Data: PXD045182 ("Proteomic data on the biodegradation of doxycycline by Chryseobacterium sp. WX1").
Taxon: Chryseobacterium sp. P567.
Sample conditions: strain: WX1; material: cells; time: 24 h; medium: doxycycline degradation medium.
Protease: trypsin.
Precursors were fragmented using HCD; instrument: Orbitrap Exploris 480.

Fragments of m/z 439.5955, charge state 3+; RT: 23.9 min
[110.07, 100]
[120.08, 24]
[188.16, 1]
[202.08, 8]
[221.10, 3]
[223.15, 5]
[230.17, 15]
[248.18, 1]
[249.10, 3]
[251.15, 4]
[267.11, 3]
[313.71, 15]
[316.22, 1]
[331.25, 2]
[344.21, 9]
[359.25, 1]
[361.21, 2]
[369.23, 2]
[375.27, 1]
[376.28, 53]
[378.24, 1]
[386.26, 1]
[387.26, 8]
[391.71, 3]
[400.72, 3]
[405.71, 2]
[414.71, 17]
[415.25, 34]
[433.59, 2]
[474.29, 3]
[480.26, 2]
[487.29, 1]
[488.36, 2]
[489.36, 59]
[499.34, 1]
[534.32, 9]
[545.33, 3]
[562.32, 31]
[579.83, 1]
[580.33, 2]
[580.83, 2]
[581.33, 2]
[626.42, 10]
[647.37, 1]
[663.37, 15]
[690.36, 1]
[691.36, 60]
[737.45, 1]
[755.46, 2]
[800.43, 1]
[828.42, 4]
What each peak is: {"110.07": "imm H", "120.08": "imm F", "223.15": "int HL-CO", "230.17": "tag ion", "249.10": "int EH-H2O", "251.15": "int HL", "267.11": "int EH", "313.71": "y3²⁺", "316.22": "a1", "344.21": "b1", "359.25": "y1-NH3", "369.23": "y4-H2O²⁺", "376.28": "y1", "378.24": "y4²⁺", "387.26": "a2", "405.71": "b5-H2O²⁺", "414.71": "b5²⁺", "415.25": "b2", "433.59": "prec-H2O³⁺", "487.29": "y6²⁺", "489.36": "y2", "534.32": "a3", "562.32": "b3", "626.42": "y3", "663.37": "a4", "691.36": "b4", "737.45": "y4-H2O", "755.46": "y4", "800.43": "a5", "828.42": "b5"}
Proposed peptides:
- (tmt)-NAFEHLK(tmt) | 99%
Elemental formula: C55[13C]8H99N13[15N]2O15 | Calculated mass: 1315.7654 Da | Bonds covered: 6 of 6 | Order taken from the database: none